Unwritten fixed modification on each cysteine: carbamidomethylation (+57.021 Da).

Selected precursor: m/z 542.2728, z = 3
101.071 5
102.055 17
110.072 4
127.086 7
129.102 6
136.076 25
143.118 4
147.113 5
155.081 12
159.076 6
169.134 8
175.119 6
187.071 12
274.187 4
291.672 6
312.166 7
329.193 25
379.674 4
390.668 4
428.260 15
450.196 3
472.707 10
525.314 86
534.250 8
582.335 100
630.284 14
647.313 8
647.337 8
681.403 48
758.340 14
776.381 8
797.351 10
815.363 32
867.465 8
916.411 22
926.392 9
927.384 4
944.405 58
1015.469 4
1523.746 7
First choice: TGERGEQGEVGPVGPR
Match probability: 99%
Error: +0.0 ppm
Cleavages seen: 11 of 15
Species: Danio rerio
Precursor neutral mass: 1623.797 Da
What each peak is: 582.34 y6, 525.31 y5, 944.41 b9, 681.40 y7, 815.36 b8, 329.19 y3, 916.41 a9, 102.06 imm E, 428.26 y4, 630.28 b6, 758.34 b7, 155.08 internal GP, 187.07 internal GE, 797.35 b8-H2O, 472.71 b9 2+, 926.39 b9-H2O, 867.47 y9, 1523.75 y15, 312.17 y3-NH3, 127.09 internal GP-CO, 159.08 b2, 291.67 y6 2+, 175.12 y1, 101.07 imm Q, 927.38 b9-NH3, 379.67 b7 2+

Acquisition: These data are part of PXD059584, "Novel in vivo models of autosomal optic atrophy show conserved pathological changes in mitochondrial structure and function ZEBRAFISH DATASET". The analysed material came from Danio rerio. The sample: material: larval heads. Enzyme: trypsin. The peptides were measured on Q Exactive. Fragments with a clear isotope pattern were recalculated as singly charged ions.